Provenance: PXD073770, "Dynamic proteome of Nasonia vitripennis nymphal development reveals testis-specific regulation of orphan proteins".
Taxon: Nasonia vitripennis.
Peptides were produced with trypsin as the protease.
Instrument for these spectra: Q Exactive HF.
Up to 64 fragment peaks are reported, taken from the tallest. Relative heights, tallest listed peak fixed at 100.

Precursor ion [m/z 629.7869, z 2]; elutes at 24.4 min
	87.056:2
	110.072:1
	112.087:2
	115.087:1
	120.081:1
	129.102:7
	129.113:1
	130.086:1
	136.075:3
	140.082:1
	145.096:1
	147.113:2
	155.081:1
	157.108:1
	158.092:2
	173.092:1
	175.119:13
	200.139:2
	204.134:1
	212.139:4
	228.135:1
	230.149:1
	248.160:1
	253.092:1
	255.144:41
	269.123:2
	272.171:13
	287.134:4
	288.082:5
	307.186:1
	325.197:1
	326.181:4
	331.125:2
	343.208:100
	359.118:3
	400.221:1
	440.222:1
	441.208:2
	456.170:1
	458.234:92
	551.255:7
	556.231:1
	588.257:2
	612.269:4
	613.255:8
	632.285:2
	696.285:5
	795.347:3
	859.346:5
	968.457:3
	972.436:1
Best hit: ATNLYGM[Oxidation]DETK (confidence 90%)
Modified residues: oxidation on M7
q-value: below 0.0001
Stretches of unproven order: A1-T2, G6-E9
Labelled peaks: 87.056: immonium N, 129.102: y1-H2O, 130.086: y1-NH3, 136.075: immonium Y, 145.096: a2, 147.113: y1, 155.081: b2-H2O, 173.092: b2, 230.149: y2-H2O, 248.160: y2, 269.123: b3-H2O, 287.134: b3, 400.221: b4, 632.285: y6-CH4SO, 696.285: y6, 795.347: y7-CH4SO, 859.346: y7, 972.436: y8